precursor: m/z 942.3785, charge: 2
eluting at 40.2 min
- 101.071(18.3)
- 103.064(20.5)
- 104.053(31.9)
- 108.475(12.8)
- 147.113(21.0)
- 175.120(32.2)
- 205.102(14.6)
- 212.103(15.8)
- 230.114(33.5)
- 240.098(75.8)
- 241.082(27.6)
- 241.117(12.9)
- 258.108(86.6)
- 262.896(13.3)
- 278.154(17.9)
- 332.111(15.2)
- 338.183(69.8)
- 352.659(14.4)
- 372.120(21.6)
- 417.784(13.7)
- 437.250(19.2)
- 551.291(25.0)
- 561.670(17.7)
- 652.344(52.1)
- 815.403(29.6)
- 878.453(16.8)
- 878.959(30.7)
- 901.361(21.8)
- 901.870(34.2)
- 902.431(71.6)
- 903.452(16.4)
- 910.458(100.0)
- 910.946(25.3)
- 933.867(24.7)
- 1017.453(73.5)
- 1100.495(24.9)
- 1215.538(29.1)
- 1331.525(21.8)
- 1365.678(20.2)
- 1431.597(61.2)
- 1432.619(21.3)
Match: QEMTDDM[Oxidation]DSYTNVYR
Confidence: 95%
Other candidates: n/a
Formula: C76H114N20O32S2
Peak labels:
  175.120 y1 +R
  338.183 y2 +Y
  437.250 y3 +V
  551.291 y4 +N
  652.344 y5 +T
  815.403 y6 +Y
  902.431 y7 +S
  1017.453 y8 +D
  258.108 b2 +QE
  1100.495 y9-CH4SO
  1431.597 y12-CH4SO
  240.098 b2-H2O
  241.082 b2-NH3
  372.120 b3-NH3
  101.071 a1
  230.114 a2
  933.867 prec-NH3^2
  104.053 immonium M

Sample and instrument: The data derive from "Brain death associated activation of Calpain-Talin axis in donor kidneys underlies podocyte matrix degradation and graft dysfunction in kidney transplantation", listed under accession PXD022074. Species: Homo sapiens. Conditions of this sample: run type: fraction series; material: kidney cortex biopsy, pooled; fraction: gel slice 16. The digest was prepared with trypsin. The mass spectrometer used for acquisition was Q Exactive HF.